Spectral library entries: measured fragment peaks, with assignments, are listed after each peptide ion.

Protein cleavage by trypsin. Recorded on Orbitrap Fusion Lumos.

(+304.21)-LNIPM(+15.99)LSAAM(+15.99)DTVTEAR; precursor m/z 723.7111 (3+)
226.822	58	?
243.463	4	?
245.095	28	int PM(+15.99)
246.155	9	y2
305.214	10	intact tag
323.220	5	?
358.178	7	int IPM(+15.99)
371.742	12	?
388.288	4	?
390.303	4	a1
418.297	11	b1
427.201	8	?
445.259	6	?
451.320	12	?
455.807	5	?
476.245	8	y4
477.164	4	?
532.341	62	b2
575.313	9	y5
597.383	6	?
617.430	24	a3
645.424	100	b3
676.362	17	y6
696.400	4	?
745.606	5	?
791.385	15	y7
874.424	15	y8-CH4SO
889.514	12	b5
938.421	5	y8
945.464	19	y9-CH4SO
1009.460	9	y9
1016.501	12	y10-CH4SO
1017.504	12	y10-CH4SO iso1
1080.489	5	y10
1103.530	10	y11-CH4SO
1167.531	6	y11
1216.616	5	y12-CH4SO
1217.628	7	y12-CH4SO iso1
1281.621	4	?
2085.062	4	?
Estimated confidence: 99%

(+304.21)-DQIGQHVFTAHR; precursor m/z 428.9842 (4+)
110.071	4	Imm-H
136.076	2	?
149.045	4	?
167.055	7	?
209.139	1	?
225.043	3	?
226.817	3	?
265.684	9	?
305.214	4	intact tag
312.177	1	y2
315.218	3	?
323.145	2	?
324.986	2	?
341.017	14	?
342.996	2	?
359.028	100	?
362.238	1	?
376.251	3	?
420.241	6	b1
434.232	2	y7²⁺
437.267	2	?
440.282	2	?
442.273	3	?
450.245	2	?
451.320	4	?
468.277	6	?
484.263	2	y4
520.302	1	a2
524.252	1	?
526.770	1	y9²⁺
548.299	5	b2
565.273	3	?
580.363	2	?
591.377	2	?
631.329	6	y5
664.340	1	?
730.400	4	y6
773.387	1	?
867.459	1	y7
Estimated confidence: 99%

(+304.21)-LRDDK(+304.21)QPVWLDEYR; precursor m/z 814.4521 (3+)
175.119	15	y1
226.812	12	?
226.829	19	?
230.170	7	?
233.180	4	?
338.182	54	y2
402.730	14	b4²⁺
418.297	4	b1
451.319	10	?
467.224	49	y3
566.344	3	?
582.249	3	y4
618.879	4	b5²⁺
659.044	6	?
668.912	7	?
674.395	4	b6-NH3²⁺
682.909	15	b6²⁺
689.425	13	b3
695.333	6	y5
731.435	4	b7²⁺
766.972	7	?
780.970	16	b8²⁺
794.439	10	?
804.452	31	b4
808.449	12	precursor-H2O³⁺
808.777	69	precursor-NH3³⁺
819.449	14	y10²⁺
881.414	9	y6
934.478	5	y12²⁺
988.065	38	b11²⁺
1052.587	24	b12²⁺
1069.069	5	?
1077.532	18	y8
1096.576	4	?
1132.593	24	?
1140.606	100	?
1637.893	9	y10
1752.923	4	y11
1813.971	4	?
1815.987	6	?
Estimated confidence: 99%

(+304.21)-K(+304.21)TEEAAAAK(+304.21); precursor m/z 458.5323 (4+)
175.119	18	?
225.043	26	?
226.817	82	?
226.832	13	?
235.981	8	?
239.095	18	?
282.865	9	?
295.104	11	?
299.061	19	?
305.003	8	?
305.215	14	intact tag
306.058	8	?
321.209	10	?
364.558	11	?
369.263	14	b1²⁺
388.287	10	?
419.784	9	b2²⁺
446.272	10	?
451.320	100	y1
467.247	9	?
470.313	10	?
484.306	38	b3²⁺
522.356	49	y2
534.832	23	?
548.828	87	b4²⁺
560.154	9	?
570.346	18	?
584.346	92	b5²⁺
593.394	20	y3
601.241	10	?
605.871	14	?
615.376	17	?
619.865	69	b6²⁺
655.380	12	b7²⁺
748.310	8	?
754.873	10	?
970.955	9	?
1009.555	8	?
1641.597	9	?
1892.004	8	?
Estimated confidence: 99%

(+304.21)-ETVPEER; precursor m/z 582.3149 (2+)
175.119	19	y1
226.818	3	?
227.102	4	int PE
233.180	3	?
269.124	3	?
286.152	1	y2-H2O
287.134	4	y2-NH3
304.161	37	y2
356.145	4	int PEE
373.171	3	?
406.261	2	a1
434.257	8	b1
470.224	5	?
491.279	2	?
495.219	3	?
513.229	20	y4-NH3
517.294	2	b2-H2O
530.255	14	y4
535.304	17	b2
560.302	2	?
573.310	3	precursor-H2O²⁺
590.346	2	?
606.378	8	a3
616.362	4	b3-H2O
629.324	4	y5
634.372	27	b3
730.372	13	y6
832.472	3	a5
859.412	2	?
860.468	13	b5
931.446	5	?
958.465	2	?
959.459	3	?
985.461	13	?
989.498	4	?
1002.485	54	?
1003.485	100	?
1007.496	20	?
1031.479	4	?
1032.482	5	?
Estimated confidence: 99%

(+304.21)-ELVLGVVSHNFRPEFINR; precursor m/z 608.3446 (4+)
155.081	9	?
171.113	14	int LG
175.119	20	y1
199.107	10	?
225.042	9	?
226.825	37	?
239.095	9	?
305.214	9	intact tag
314.134	47	?
383.192	31	?
399.224	19	?
427.220	11	?
434.256	50	b1
451.320	12	?
468.281	12	?
496.275	12	?
519.346	9	a2
539.305	15	?
547.341	100	b2
559.780	10	?
564.402	10	?
596.815	20	y9²⁺
621.426	55	?
626.336	44	?
646.409	85	b3
665.344	20	y10²⁺
708.859	53	y11²⁺
720.493	26	?
758.393	51	y12²⁺
775.411	14	y6
789.399	69	?
807.930	13	y13²⁺
816.513	30	b5
836.439	73	y14²⁺
836.940	84	y14²⁺ iso1
892.980	33	y15²⁺
902.485	19	?
948.607	9	?
1017.511	36	?
1118.560	35	?
Estimated confidence: 99%